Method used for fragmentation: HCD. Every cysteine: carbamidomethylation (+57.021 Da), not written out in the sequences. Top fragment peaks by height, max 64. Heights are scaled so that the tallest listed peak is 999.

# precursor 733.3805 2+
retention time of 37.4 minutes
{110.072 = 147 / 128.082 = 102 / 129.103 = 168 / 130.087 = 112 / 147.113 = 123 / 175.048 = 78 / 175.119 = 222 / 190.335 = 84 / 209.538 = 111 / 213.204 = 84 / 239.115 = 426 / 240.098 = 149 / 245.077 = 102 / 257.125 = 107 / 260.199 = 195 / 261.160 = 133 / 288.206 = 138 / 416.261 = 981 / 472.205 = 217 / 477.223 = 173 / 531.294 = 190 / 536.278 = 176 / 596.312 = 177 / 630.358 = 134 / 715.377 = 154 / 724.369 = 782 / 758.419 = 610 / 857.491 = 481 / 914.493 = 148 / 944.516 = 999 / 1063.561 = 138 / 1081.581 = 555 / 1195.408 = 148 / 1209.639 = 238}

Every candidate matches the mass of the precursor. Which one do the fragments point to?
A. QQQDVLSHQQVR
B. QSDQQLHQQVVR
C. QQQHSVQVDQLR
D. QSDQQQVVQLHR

C
Count the b and y ions that match: 4 for A, 1 for B, 11 for C and 1 for D.

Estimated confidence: confident, 99%
Ions assigned:
175.119  y1
288.206  y2
416.261  y3
531.294  y4
630.358  y5
758.419  y6
857.491  y7
944.516  y8
1081.581  y9
1209.639  y10
257.125  b2
1063.561  y9-H2O
596.312  y10-H2O^2
239.115  b2-H2O
240.098  b2-NH3
724.369  precursor-H2O^2
110.072  immonium H